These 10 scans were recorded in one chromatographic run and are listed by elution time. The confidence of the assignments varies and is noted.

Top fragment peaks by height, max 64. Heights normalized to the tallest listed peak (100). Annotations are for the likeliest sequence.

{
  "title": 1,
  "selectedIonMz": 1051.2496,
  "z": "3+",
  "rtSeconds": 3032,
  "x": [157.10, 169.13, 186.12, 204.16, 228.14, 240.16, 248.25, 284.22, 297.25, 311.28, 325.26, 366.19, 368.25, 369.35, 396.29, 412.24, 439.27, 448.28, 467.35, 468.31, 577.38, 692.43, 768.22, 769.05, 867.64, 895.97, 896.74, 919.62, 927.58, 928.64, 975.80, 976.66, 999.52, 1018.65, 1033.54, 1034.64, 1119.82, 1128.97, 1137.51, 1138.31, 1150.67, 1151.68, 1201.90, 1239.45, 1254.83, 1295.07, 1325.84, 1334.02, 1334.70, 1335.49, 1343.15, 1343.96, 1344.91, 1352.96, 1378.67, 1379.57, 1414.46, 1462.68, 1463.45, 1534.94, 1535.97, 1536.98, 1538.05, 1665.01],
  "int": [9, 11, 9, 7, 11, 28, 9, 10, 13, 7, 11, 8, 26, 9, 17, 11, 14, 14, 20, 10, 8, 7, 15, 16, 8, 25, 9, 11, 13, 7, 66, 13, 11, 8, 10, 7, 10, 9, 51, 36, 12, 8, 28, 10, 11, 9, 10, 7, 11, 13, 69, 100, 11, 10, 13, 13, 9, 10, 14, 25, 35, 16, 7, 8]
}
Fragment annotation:
mz,ion
248.25,y2
448.28,y4
927.58,y9
1534.94,y15
768.22,y15²⁺
1137.51,y21²⁺
1201.90,y22²⁺
1343.15,y25²⁺
1378.67,y26²⁺
919.62,y26³⁺
1414.46,y27²⁺
1462.68,y28²⁺
999.52,y29³⁺
1018.65,y30³⁺
157.10,b2
228.14,b3
325.26,b4
396.29,b5
467.35,b6
1352.96,b27²⁺
297.25,a4
368.25,a5
975.80,y28³⁺ or b11
1295.07,y24²⁺ or b26²⁺
928.64,y9+i
Peptide candidates: {"VGAPAAPSVKPQQQ[Deamidated]QEPLAAVRPPLGDLSTK": "unlikely, 10%", "VGAPAAPSVKPQQQQ[Deamidated]EPLAAVRPPLGDLSTK": "unlikely, 10%", "VGAPAAPSVKPQQ[Deamidated]QQEPLAAVRPPLGDLSTK": "unlikely, 5%", "VGAPAAPSVKPQ[Deamidated]QQQEPLAAVRPPLGDLSTK": "unlikely, 5%"}

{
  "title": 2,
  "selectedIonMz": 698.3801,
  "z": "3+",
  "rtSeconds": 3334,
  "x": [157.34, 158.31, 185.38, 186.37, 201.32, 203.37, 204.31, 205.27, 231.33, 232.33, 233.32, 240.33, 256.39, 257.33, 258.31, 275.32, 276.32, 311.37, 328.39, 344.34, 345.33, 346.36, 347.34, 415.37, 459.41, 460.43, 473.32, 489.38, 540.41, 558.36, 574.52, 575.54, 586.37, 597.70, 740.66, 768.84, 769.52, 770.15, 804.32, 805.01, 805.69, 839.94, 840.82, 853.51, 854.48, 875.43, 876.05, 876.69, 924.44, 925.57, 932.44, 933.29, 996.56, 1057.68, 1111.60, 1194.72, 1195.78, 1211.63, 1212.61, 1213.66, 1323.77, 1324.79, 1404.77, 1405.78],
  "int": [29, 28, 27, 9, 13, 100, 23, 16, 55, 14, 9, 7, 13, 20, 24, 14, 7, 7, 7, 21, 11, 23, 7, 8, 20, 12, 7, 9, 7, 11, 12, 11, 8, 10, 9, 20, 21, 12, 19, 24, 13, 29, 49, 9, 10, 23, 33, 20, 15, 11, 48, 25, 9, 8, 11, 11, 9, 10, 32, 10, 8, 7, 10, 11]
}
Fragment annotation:
mz,ion
275.32,y2
346.36,y3
459.41,y4
574.52,y5
1057.68,y9
1194.72,y10
1323.77,y11
740.66,y13²⁺
768.84,y14²⁺
839.94,y16²⁺
875.43,y17²⁺
932.44,y18²⁺
231.33,b2
344.34,b3
415.37,b4
257.33,y2-H2O
258.31,y2-NH3
328.39,y3-H2O
540.41,b6-NH3
203.37,a2
586.37,a7
1195.78,y10+i
1324.79,y11+i
Peptide candidates: {"MVLAAAGGVEHQ[Deamidated]QLLDLAQK": "possible, 40%", "MVLAAAGGVEHQQ[Deamidated]LLDLAQK": "unlikely, 35%"}

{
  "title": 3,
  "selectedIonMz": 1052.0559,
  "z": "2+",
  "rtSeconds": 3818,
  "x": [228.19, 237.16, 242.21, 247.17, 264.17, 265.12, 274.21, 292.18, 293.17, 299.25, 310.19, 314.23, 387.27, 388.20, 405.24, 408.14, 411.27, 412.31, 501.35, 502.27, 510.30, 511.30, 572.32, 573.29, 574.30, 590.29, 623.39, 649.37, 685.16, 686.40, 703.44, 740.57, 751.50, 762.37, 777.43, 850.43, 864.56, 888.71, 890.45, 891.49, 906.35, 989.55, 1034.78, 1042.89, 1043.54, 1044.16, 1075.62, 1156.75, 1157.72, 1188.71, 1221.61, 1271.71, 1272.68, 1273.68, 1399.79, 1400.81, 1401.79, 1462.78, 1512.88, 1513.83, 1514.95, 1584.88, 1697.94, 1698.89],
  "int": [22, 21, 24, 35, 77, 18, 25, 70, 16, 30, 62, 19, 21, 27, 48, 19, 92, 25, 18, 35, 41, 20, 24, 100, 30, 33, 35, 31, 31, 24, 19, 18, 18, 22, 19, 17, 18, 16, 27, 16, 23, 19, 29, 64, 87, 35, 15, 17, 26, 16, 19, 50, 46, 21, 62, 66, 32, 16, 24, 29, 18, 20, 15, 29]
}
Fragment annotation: no assignments
Peptide candidates: unknown

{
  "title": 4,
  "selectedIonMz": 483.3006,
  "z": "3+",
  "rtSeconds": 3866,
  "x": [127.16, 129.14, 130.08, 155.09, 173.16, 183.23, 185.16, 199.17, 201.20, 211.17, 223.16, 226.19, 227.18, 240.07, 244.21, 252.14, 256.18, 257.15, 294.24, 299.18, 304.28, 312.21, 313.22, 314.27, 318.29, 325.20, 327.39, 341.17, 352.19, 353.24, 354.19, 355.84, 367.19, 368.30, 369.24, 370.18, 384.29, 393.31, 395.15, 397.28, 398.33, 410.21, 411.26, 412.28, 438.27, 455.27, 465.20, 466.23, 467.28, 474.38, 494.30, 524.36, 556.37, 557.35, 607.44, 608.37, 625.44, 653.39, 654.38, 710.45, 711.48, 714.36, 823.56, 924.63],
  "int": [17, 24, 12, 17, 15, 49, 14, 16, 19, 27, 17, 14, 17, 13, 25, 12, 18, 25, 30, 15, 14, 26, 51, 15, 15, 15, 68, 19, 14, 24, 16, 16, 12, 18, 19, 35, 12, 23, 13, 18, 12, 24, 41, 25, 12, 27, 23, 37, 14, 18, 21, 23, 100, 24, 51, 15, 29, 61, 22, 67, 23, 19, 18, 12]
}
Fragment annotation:
mz,ion
244.21,y2
556.37,y5
653.39,y6
327.39,y6²⁺
710.45,y7
355.84,y7²⁺
823.56,y8
924.63,y9
211.17,b2
312.21,b3
411.26,b4
524.36,b5
625.44,b6
313.22,b6²⁺
370.18,b7²⁺
129.14,y1-H2O
226.19,y2-H2O
227.18,y2-NH3
294.24,b3-H2O
393.31,b4-H2O
607.44,b6-H2O
183.23,a2
557.35,y5+i
608.37,b6-H2O+i
654.38,y6+i
711.48,y7+i
Peptide candidates: {"PITVITLGPPSKPK": "confident, 99%"}

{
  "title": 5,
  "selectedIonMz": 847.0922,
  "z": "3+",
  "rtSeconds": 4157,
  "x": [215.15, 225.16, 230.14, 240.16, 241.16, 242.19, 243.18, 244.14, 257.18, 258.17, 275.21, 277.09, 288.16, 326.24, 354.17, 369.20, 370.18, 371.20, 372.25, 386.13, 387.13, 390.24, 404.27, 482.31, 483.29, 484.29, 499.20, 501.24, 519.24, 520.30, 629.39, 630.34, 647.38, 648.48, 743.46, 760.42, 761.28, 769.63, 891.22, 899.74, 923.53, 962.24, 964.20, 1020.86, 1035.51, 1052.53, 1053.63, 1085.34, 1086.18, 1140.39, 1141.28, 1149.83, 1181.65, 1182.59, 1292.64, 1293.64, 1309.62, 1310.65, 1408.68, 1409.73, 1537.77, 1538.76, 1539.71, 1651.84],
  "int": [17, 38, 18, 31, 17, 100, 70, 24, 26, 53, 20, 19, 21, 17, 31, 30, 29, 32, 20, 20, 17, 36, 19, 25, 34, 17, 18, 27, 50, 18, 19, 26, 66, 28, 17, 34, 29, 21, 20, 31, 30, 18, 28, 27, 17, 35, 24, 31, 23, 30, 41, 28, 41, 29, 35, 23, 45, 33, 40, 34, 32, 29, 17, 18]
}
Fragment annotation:
mz,ion
275.21,y2
404.27,y3
519.24,y4
647.38,y5
760.42,y6
923.53,y7
1052.53,y8
1181.65,y9
1309.62,y10
1408.68,y11
1537.77,y12
769.63,y12²⁺
899.74,y14²⁺
964.20,y15²⁺
1020.86,y16²⁺
1085.34,y17²⁺
242.19,b2
499.20,b4
257.18,y2-H2O
258.17,y2-NH3
386.13,y3-H2O
629.39,y5-H2O
630.34,y5-NH3
1035.51,y8-NH3
225.16,b2-NH3
482.31,b4-NH3
501.24,y4-H2O or b8²⁺
520.30,y4+i
648.48,y5+i
1053.63,y8+i
1182.59,y9+i
1310.65,y10+i
1409.73,y11+i
1538.76,y12+i
Peptide candidates: {"LQQELEFLEVQEEYIKDEQK selected as M+1": "probable, 85%"}

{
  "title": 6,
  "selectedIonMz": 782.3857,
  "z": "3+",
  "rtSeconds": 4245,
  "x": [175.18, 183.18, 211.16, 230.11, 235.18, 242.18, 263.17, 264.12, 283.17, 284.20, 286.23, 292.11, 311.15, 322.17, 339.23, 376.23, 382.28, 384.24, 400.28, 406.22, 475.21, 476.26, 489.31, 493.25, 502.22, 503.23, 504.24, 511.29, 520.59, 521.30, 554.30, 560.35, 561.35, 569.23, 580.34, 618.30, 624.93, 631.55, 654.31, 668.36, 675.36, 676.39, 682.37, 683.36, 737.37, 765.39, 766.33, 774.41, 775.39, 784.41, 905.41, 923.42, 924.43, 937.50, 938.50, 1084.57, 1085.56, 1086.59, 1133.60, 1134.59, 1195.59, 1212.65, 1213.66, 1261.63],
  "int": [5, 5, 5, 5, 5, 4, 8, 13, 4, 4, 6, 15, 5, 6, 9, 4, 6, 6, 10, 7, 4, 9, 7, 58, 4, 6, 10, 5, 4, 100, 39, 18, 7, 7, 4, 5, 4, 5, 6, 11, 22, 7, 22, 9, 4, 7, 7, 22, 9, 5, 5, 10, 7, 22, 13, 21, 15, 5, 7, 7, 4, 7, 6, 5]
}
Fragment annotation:
mz,ion
175.18,y1
376.23,y3
489.31,y4
560.35,y5
675.36,y6
774.41,y7
937.50,y8
1084.57,y9
1212.65,y10
569.23,b5
682.37,b6
923.42,b9
1133.60,b11
1261.63,b12
631.55,b12²⁺
1195.59,y10-NH3
905.41,b9-H2O
561.35,y5+i
676.39,y6+i
683.36,b6+i
775.39,y7+i
938.50,y8+i
1085.56,y9+i
1213.66,y10+i
Peptide candidates: {"YD[Dehydrated]GNHIPGSPLQFYVDAINSR": "likely, 80%"}

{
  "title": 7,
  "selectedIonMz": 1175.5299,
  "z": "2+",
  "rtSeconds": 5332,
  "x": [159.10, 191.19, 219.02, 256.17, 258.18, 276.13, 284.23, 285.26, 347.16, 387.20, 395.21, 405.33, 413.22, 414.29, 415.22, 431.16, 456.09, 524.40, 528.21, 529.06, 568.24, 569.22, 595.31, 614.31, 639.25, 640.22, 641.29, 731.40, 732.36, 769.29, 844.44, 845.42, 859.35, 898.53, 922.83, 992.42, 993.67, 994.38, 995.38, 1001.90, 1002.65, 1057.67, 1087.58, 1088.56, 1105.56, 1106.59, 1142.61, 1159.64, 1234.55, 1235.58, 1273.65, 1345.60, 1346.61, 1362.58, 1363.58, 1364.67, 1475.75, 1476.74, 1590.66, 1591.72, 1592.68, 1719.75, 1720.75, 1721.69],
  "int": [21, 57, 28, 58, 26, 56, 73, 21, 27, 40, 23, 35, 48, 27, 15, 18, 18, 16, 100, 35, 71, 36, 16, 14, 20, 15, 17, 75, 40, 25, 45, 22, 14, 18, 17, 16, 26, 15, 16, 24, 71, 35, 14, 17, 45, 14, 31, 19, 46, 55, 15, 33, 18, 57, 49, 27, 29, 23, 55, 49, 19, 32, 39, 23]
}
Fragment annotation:
mz,ion
276.13,y2
405.33,y3
568.24,y4
731.40,y5
844.44,y6
1105.56,y8
1234.55,y9
1363.58,y10
1591.72,y12
1720.75,y13
1002.65,y15²⁺
219.02,b2
347.16,b3
258.18,y2-H2O
387.20,y3-H2O
1087.58,y8-H2O
993.67,y15-H2O²⁺
191.19,a2
1088.56,y8-NH3 or a9
159.10,imm(W)
569.22,y4+i
732.36,y5+i
845.42,y6+i
1106.59,y8+i
1364.67,y10+i
1592.68,y12+i
1721.69,y13+i
Peptide candidates: {"AFQPWEDIQ[Deamidated]ENFLYYEEK": "possible, 50%", "AFQPWEDIQEN[Deamidated]FLYYEEK": "unlikely, 20%"}

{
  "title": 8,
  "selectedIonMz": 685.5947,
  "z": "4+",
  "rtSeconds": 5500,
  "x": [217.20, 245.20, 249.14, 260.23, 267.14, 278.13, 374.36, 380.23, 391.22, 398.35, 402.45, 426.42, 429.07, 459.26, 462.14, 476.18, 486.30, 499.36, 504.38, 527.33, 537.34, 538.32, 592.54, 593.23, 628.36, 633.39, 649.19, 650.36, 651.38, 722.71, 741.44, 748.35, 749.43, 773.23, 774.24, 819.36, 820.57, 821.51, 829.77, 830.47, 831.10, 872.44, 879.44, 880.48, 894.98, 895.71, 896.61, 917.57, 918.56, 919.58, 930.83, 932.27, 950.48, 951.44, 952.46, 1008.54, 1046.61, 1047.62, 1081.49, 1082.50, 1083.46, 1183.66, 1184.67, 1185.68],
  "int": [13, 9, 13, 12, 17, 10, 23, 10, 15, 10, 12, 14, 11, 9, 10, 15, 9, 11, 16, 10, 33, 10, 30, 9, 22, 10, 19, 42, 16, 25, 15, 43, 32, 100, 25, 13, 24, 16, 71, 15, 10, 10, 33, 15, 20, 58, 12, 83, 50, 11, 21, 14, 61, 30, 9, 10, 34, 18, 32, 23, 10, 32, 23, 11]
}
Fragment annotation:
mz,ion
260.23,y2
374.36,y3
537.34,y4
650.36,y5
749.43,y6
820.57,y7
917.57,y8
459.26,y8²⁺
1046.61,y9
1183.66,y10
592.54,y10²⁺
649.19,y11²⁺
722.71,y12²⁺
773.23,y13²⁺
829.77,y14²⁺
894.98,y15²⁺
930.83,y16²⁺
391.22,b3
504.38,b4
633.39,b5
748.35,b6
879.44,b7
950.48,b8
1081.49,b9
486.30,b4-H2O
538.32,y4+i
651.38,y5+i
821.51,y7+i
880.48,b7+i
918.56,y8+i
951.44,b8+i
1047.62,y9+i
1082.50,b9+i
1184.67,y10+i
Peptide candidates: {"FDKIEDMAMLTFLHEPAVLYNLK selected as M+1": "unlikely, 30%"}

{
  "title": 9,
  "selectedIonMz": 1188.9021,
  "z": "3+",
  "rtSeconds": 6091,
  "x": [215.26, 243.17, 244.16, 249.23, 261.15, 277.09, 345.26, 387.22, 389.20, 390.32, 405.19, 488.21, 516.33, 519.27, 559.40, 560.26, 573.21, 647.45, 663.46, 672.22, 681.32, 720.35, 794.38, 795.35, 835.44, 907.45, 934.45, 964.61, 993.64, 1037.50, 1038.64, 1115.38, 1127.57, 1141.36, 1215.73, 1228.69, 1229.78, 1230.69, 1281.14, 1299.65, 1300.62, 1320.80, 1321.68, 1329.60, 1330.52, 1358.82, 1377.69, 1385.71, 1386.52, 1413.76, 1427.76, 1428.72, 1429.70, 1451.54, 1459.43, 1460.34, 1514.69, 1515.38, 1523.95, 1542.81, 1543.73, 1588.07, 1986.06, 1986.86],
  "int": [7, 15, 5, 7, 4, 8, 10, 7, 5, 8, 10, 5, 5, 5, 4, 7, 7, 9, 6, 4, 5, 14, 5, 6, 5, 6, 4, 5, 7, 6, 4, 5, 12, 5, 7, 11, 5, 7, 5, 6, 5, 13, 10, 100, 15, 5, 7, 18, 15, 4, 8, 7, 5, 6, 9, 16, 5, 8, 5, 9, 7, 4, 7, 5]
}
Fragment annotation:
mz,ion
345.26,y3
720.35,y6
835.44,y7
964.61,y8
1127.57,y9
1228.69,y10
1299.65,y11
1427.76,y12
1542.81,y13
1986.06,y17
993.64,y17²⁺
1329.60,y23²⁺
1385.71,y24²⁺
1459.43,y25²⁺
1588.07,y27²⁺
243.17,b2
390.32,b3
519.27,b4
647.45,b5
794.38,b6
907.45,b7
1377.69,b11-NH3
1413.76,b24-H2O²⁺
215.26,a2
1229.78,y10+i
1428.72,y12+i
1543.73,y13+i
Peptide candidates: {"IEFEQFLPMMQAISNNKDQATYEDFVEGLR selected as M+1": "possible, 40%", "IEFEQFLPMMQAISNNKDQ[Deamidated]ATYEDFVEGLR": "unlikely, 10%", "IEFEQFLPMMQAISN[Deamidated]NKDQATYEDFVEGLR": "unlikely, 10%", "IEFEQFLPMMQAISNN[Deamidated]KDQATYEDFVEGLR": "unlikely, 10%"}

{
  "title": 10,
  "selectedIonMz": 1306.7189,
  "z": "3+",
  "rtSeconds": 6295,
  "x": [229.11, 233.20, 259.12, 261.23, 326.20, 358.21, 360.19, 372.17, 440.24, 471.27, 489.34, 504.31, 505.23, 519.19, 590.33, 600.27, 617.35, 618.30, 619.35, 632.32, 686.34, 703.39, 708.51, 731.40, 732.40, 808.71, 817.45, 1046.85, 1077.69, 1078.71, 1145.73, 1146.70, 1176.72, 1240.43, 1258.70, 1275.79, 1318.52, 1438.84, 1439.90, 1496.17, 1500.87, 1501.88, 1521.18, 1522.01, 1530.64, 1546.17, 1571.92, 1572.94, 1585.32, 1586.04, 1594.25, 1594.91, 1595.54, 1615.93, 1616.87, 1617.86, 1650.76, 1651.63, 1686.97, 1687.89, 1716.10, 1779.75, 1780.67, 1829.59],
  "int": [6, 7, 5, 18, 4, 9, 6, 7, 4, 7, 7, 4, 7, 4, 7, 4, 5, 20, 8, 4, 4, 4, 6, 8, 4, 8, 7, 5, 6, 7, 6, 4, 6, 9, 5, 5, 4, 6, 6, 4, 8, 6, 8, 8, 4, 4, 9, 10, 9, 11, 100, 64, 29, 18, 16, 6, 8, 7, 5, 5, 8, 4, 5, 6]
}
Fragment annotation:
mz,ion
504.31,y4
617.35,y5
817.45,y7
1077.69,y9
1176.72,y10
1275.79,y11
1615.93,y15
1686.97,y16
1240.43,y23²⁺
1318.52,y24²⁺
1594.25,y29²⁺
1779.75,y32²⁺
261.23,b2
360.19,b3
489.34,b4
618.30,b5
731.40,b6
1438.84,b12
1258.70,y11-NH3
1500.87,y14-H2O
471.27,b4-H2O
233.20,a2
590.33,a5
1585.32,y29-NH3²⁺ or y29-H2O²⁺
619.35,b5+i
732.40,b6+i
1439.90,b12+i
1616.87,y15+i
1687.89,y16+i
Peptide candidates: {"LFVEEIPVEIIRPPQDILEAPGADVVFLAELNKDK selected as M+1": "likely, 70%", "LFVEEIPVEIIRPPQ[Deamidated]DILEAPGADVVFLAELNKDK": "unlikely, 25%"}

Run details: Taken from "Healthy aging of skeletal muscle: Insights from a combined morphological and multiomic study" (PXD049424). The sample is from Homo sapiens. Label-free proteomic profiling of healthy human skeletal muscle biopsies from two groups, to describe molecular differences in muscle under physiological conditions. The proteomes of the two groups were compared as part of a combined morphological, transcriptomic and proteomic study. Cleaved with trypsin. The instrument in this experiment was Orbitrap Fusion Lumos; ions were fragmented by HCD. Fragment m/z values are accurate only to about 0.5.